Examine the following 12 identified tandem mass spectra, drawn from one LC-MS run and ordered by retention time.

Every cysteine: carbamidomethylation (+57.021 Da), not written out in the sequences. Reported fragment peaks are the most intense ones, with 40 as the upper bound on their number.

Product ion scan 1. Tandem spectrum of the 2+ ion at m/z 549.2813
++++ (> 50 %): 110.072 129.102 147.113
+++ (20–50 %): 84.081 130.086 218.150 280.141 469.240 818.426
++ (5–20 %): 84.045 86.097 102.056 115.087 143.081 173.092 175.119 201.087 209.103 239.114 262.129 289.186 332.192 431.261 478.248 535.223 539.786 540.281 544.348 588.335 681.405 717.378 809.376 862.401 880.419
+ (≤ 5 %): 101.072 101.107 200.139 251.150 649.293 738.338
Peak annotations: y1 147.113, y2 218.150, y3 289.186, y6 588.335, y7 717.378, y8 818.426, y9^2 478.248, b2 143.081, b3 280.141, b8 809.376, b9 880.419, y1-H2O 129.102, y1-NH3 130.086, y2-H2O 200.139, y9-H2O^2 469.240, b3-H2O 262.129, b9-H2O 862.401, a2 115.087, p-H2O^2 540.281, internal EA-CO 173.092, internal EA 201.087, internal AH 209.103, internal HT 239.114, Imm-E-H2O 84.045, Imm-K-NH3 84.081, Imm-L/I 86.097, Imm-K 101.107, Imm-E 102.056, Imm-H 110.072
Interpretation: AAHTEGLEAAK
How sure: 99%
Competing matches: n/a

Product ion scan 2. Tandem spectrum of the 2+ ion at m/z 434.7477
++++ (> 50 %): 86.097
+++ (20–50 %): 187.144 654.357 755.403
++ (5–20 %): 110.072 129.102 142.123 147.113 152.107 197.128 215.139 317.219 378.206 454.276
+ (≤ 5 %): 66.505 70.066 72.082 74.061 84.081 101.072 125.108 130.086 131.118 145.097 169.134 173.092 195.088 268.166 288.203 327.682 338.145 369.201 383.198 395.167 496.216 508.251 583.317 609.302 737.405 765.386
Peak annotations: y1 147.113, y3 317.219, y4 454.276, y5 583.317, y6 654.357, y6^2 327.682, y7 755.403, y7^2 378.206, b2 215.139, b6 609.302, y1-H2O 129.102, y1-NH3 130.086, y7-H2O^2 369.201, b2-H2O 197.128, b3-H2O 268.166, a2 187.144, internal TA-CO 145.097, internal TA 173.092, internal HG 195.088, internal AEH 338.145, internal AEHG 395.167, Imm-T 74.061, Imm-K-NH3 84.081, Imm-L/I 86.097, Imm-H 110.072
Interpretation: LTAEHGLK
How sure: 98%
Competing matches: n/a

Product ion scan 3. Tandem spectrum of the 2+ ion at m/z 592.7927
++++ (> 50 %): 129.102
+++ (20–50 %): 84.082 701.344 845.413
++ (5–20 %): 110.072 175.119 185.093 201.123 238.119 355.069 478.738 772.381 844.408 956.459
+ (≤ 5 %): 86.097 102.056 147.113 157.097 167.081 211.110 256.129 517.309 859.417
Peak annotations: y1 147.113, y7 701.344, y8 772.381, y9 859.417, y10 956.459, y10^2 478.738, y1-H2O 129.102, b2-H2O 211.110, a2 201.123, internal PSA-H2O 238.119, internal PSA 256.129, Imm-K-NH3 84.082, Imm-E 102.056
Interpretation: VEPSAPAEAGEK
How sure: 90%
Competing matches: n/a

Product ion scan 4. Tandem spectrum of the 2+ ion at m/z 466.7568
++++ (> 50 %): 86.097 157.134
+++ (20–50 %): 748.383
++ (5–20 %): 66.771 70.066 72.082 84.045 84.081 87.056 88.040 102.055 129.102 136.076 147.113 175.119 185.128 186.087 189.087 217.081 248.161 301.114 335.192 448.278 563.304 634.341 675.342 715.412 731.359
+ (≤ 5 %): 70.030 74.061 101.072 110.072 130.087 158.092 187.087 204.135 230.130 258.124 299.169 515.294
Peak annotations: y1 147.113, y2 248.161, y3 335.192, y4 448.278, y5 563.304, y6 634.341, y7 748.383, b2 185.128, b3 299.169, y1-H2O 129.102, y1-NH3 130.087, y7-NH3 731.359, a2 157.134, internal NA-CO 158.092, internal NA 186.087, internal ST 189.087, internal NAD 301.114, Imm-T 74.061, Imm-K-NH3 84.081, Imm-L/I 86.097, Imm-N 87.056, Imm-D 88.040
Interpretation: ALNADLSTK
How sure: 99%
Competing matches: n/a

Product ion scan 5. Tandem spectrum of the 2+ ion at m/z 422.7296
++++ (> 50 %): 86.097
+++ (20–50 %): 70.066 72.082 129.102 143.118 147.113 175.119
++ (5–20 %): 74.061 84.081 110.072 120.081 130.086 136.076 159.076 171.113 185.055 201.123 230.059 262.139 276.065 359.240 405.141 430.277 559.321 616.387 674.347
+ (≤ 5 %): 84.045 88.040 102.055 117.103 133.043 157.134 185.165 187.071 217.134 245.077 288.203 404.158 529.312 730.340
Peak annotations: y1 175.119, y2 288.203, y3 359.240, y4 430.277, y5 559.321, y6 674.347, b2 171.113, a2 143.118, internal DE 245.077, Imm-E-H2O 84.045, Imm-L/I 86.097, Imm-D 88.040, Imm-E 102.055
Interpretation: GLDEAALR
How sure: 99%
Competing matches: n/a

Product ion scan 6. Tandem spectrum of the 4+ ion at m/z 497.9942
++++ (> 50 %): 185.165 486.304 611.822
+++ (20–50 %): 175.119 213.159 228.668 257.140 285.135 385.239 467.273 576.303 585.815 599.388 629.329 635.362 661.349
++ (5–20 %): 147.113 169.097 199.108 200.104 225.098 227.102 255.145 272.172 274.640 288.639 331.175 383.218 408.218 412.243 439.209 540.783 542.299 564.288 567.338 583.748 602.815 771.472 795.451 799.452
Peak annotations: y1 175.119, y2 272.172, y4 486.304, y5 599.388, y7^2 412.243, b2 285.135, b4 439.209, b5^2 288.639, b11^2 583.748, y2-NH3 255.145, a2 257.140
Interpretation: HFPGHGDTTTDSHLTLPR
How sure: 90%
Competing matches: n/a

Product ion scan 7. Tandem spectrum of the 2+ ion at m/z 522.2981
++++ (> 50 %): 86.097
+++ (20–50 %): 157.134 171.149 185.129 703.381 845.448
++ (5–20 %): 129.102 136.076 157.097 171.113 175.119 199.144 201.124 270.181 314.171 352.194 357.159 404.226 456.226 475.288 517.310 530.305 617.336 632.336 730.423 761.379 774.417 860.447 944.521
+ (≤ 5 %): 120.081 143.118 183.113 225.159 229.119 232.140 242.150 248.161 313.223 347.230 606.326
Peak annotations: y2 248.161, y3 347.230, y5 475.288, y6 606.326, y7 703.381, y7^2 352.194, y8 774.417, y10 944.521, b2 157.097, b3 270.181, a2 129.102, internal GI-CO 143.118, internal GI 171.113, internal VT-H2O 183.113, internal VT 201.124, internal GIA 242.150, internal APMG 357.159, internal PMGAV 456.226, Imm-L/I 86.097
Interpretation: VGIAPMGAVTK
How sure: 99%
Competing matches: n/a
Probable second peptide in the scan: ALVEDITAGR, 2+, precursor 522.79. Ions: y1 175.119, b2 185.129, y2 232.140, y4 404.226, y5 517.310, y6 632.336, y7 761.379, y8 860.447

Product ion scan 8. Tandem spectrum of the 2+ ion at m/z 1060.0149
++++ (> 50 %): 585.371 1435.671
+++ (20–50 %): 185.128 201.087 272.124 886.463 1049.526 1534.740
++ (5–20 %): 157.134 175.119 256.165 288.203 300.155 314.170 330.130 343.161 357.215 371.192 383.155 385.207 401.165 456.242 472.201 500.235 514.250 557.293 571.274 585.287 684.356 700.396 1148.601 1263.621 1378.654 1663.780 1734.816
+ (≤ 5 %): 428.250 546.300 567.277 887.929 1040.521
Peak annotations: y1 175.119, y2 288.203, y5 585.371, y6 700.396, y8 886.463, y9 1049.526, y10 1148.601, y11 1263.621, y12 1378.654, y13 1435.671, y14 1534.740, y15 1663.780, y16 1734.816, b2 185.128, b3 256.165, b4 385.207, b5 456.242, b6 585.287, b7 684.356, b6-H2O 567.277, a2 157.134, a4 357.215, a5 428.250, a6 557.293, internal AE 201.087, internal AEA 272.124, internal AEV 300.155, internal IAE 314.170, internal EAE 330.130, internal AEAE 401.165
Interpretation: AIAEAEVGDDVYGEDPTVLR
How sure: 99%
Competing matches: n/a

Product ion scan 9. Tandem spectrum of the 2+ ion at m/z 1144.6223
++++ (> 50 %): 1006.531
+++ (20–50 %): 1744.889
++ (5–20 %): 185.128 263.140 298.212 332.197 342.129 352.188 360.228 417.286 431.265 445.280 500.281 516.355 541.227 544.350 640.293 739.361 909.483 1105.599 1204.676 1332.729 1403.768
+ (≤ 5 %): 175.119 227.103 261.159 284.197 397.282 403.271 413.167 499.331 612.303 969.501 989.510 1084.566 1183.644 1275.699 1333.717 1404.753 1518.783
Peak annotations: y1 175.119, y4 500.281, y8 909.483, y9 1006.531, y10 1105.599, y11 1204.676, y12 1275.699, y13 1332.729, y14 1403.768, y15 1518.783, y17 1744.889, b2 185.128, b3 298.212, b4 445.280, b5 544.350, b11 1084.566, b12 1183.644, y9-NH3 989.510, a4 417.286, a5 516.355, internal PE 227.103, internal LF 261.159, internal ALF 332.197, internal PED 342.129, internal LFV 360.228, internal PEDA 413.167, internal ALFV 431.265, internal PEDAGA 541.227
Interpretation: LALFVPEDAGAVVPPPTNPVER
How sure: 99%
Competing matches: n/a

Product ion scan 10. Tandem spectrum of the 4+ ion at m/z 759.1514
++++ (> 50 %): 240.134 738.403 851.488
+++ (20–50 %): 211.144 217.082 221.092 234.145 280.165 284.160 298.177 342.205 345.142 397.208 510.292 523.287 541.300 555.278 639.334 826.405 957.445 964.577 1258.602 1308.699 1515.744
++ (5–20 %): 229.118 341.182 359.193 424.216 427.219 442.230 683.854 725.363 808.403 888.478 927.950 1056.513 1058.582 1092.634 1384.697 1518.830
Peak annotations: y2 234.145, y3 397.208, y4 510.292, y5 639.334, y6 738.403, y7 851.488, y8 964.577, y9 1092.634, y11 1308.699, y13 1518.830, b4 359.193, b13 1384.697, b14 1515.744, b3-H2O 240.134, b4-H2O 341.182, b5-H2O 442.230, b6-H2O 541.300, b13-H2O^2 683.854, internal PI 211.144, internal SE 217.082, internal DL 229.118, internal TVP-H2O 280.165, internal TVP 298.177, internal IVE 342.205, internal SEQ 345.142, internal PISE 427.219, internal PISEQ 555.278
Interpretation: GTVTTVPNREDLTMPISEQLIVELYSK
How sure: 90%
Competing matches: n/a

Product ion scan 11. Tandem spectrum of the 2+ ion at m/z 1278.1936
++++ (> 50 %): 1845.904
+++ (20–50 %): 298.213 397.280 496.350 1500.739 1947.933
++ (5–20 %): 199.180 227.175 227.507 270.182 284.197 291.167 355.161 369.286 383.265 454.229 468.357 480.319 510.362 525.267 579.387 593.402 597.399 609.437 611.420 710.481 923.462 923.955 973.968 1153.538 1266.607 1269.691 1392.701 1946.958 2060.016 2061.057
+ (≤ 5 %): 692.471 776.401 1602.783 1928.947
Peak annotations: y3 291.167, y4 454.229, y5 525.267, y11 1153.538, y12 1266.607, y14 1500.739, y17 1845.904, y17^2 923.462, y18 1946.958, y18^2 973.968, y19 2060.016, b2 227.175, b3 298.213, b4 397.280, b5 496.350, b6 609.437, b7 710.481, y18-H2O 1928.947, b7-H2O 692.471, a2 199.180, a4 369.286, a5 468.357, p-NH3^2 1269.691, internal AVV 270.182, internal LAV 284.197, internal LAVV 383.265, y17^2 isotope 923.955
Interpretation: LLAVVLTPFTPHIADEIAEAYGSK
How sure: 99%
Competing matches: n/a

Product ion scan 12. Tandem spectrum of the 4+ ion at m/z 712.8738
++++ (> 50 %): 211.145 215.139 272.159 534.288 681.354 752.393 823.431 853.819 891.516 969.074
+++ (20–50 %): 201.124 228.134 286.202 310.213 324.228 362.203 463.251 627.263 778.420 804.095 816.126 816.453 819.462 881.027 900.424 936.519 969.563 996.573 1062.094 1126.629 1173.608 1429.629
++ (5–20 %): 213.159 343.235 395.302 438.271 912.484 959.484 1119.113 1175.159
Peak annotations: y4 362.203, y5 463.251, y6 534.288, y7 681.354, y8 752.393, y9 823.431, y10 936.519, b2 215.139, b3 272.159, b11 1173.608, internal PADVED 627.263
Interpretation: TLGVSLDETTRPADVEDILAAFATGTGK
How sure: 90%
Competing matches: n/a

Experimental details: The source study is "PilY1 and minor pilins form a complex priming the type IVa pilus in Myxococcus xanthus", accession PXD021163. Sample origin: Myxococcus xanthus DK 1622. Cells lysed in 2% SLS at 95 °C, reduced (TCEP), alkylated (iodoacetamide), acetone precipitated, trypsin digested, C18 desalted; nanoLC C18 120 min gradient on Q Exactive Plus, data-dependent MS/MS, label-free quantification (iBAQ). Conditions of this sample: strain: DK1622 derivative. enzyme=trypsin.